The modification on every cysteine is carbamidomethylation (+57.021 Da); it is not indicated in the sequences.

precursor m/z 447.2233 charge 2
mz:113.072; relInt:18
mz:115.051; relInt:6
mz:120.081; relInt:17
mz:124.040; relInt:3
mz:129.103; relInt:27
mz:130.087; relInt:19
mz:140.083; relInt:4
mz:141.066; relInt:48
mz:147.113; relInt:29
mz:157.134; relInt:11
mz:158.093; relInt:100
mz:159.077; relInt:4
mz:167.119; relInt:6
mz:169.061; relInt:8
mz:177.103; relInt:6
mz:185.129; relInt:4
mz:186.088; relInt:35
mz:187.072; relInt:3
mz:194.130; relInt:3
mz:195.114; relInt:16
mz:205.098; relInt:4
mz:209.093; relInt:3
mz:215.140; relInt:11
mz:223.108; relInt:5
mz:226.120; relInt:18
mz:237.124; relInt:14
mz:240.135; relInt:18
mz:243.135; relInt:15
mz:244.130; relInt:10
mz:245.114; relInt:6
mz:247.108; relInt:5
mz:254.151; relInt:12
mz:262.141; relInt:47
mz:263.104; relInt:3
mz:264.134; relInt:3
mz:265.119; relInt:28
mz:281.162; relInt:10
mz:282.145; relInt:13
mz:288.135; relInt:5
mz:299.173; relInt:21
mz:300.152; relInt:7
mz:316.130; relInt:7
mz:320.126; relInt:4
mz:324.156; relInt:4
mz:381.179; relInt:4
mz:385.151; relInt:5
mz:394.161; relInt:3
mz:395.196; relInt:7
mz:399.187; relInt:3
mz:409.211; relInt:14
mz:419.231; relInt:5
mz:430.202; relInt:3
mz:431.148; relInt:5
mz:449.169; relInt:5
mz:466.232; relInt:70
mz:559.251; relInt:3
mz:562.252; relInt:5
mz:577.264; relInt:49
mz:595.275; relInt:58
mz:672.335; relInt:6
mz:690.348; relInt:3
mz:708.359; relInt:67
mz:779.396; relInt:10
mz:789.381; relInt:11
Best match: NALEGFDK (confidence 99%)
Explained intensity: 70%
Cleavages seen: 7 of 7
Protein: L-dopachrome tautomerase (DCT, P40126)
Position in protein: 349-356
Organism: Homo sapiens
Residues the ladder does not order: none
Fragment ions:
ion	m/z
F immonium	120.081
y1-H2O	129.103
y1-NH3	130.087
y1	147.113
internal-AL-CO	157.134
a2	158.093
internal-EG-CO	159.077
b2-NH3	169.061
internal-GF-CO	177.103
internal-AL	185.129
b2	186.088
internal-EG	187.072
internal-GF	205.098
internal-LE-CO	215.140
internal-LE	243.135
y2-H2O	244.130
y2-NH3	245.114
y2	262.141
internal-FD	263.104
b3-H2O	281.162
b3-NH3	282.145
b3	299.173
internal-GFD	320.126
y3	409.211
internal-EGFD	449.169
y4	466.232
y5-H2O	577.264
y5	595.275
y6-H2O	690.348
y6	708.359
y7	779.396

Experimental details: Species sampled: Homo sapiens. Enzyme used for proteolysis: trypsin. Fragmentation type: HCD.